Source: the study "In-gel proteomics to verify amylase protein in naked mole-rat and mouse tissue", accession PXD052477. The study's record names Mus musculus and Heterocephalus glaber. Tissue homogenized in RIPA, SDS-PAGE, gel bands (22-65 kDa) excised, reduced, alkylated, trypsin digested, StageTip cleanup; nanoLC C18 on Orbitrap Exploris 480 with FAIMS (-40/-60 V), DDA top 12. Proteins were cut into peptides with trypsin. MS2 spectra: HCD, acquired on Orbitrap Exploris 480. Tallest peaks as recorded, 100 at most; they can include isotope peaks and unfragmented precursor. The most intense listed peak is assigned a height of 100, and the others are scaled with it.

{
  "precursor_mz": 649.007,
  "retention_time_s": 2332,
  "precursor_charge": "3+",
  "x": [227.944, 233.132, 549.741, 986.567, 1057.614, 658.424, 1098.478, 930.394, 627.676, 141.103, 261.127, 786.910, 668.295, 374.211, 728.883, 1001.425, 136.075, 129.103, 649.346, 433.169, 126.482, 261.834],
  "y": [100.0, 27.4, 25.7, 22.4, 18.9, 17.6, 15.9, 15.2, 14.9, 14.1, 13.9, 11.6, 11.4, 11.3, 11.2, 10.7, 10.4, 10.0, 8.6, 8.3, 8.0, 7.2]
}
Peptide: M[Oxidation]LIDAQAEAAEQLGKNVK [very likely]
PTMs: oxidation on M1
Observed mass: 1943.999 Da
Residues whose order the peaks leave open: M1-L2, A5-E8, A10-Q12, L13-K18
Annotated peaks: 233.132: a2; 986.567: y9; 1057.614: y10; 658.424: y6; 627.676: precursor-CH4SO^3; 261.127: b2; 374.211: b3; 728.883: y14^2; 129.103: y1-H2O